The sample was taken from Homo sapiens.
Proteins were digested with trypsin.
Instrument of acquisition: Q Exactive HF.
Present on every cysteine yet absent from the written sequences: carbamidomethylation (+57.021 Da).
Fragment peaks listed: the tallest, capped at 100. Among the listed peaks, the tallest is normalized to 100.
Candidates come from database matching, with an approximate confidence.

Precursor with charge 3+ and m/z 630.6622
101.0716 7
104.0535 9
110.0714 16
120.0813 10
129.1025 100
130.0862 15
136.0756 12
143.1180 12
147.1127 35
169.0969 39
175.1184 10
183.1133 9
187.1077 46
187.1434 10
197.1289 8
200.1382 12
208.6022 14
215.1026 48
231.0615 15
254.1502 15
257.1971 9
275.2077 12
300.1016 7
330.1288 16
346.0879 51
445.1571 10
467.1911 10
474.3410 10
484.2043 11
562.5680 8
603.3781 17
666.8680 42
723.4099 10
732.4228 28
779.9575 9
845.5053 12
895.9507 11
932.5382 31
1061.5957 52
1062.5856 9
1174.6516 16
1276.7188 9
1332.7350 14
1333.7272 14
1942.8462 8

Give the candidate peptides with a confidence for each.
VDDDLGTIESLEEAKKK, probability 99%

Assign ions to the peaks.
129.10,y1-H2O
1061.60,y9
346.09,internal DDD
215.10,b2
187.11,a2
666.87,y12 2+
147.11,y1
932.54,y8
732.42,y6
603.38,y5
330.13,b3
1174.65,y10
130.09,y1-NH3
231.06,internal DD
1333.73,y12 isotope
1332.74,y12
200.14,internal AK
275.21,y2
845.51,y7
895.95,y16 2+
474.34,y4
445.16,b4
723.41,y13 2+
257.20,y2-H2O

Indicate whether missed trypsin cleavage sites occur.
2 missed, following K15 and K16.

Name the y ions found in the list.
y1, y2, y4, y5, y6, y7, y8, y9, y10, y12, y13 and y16.

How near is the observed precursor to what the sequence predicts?
Since the calculated m/z is 630.6616, the error works out to +1.0 ppm.

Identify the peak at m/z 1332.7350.
What appears at m/z 1332.7350 is y12, namely the last 12 residues (GTIESLEEAKKK), charge 1+.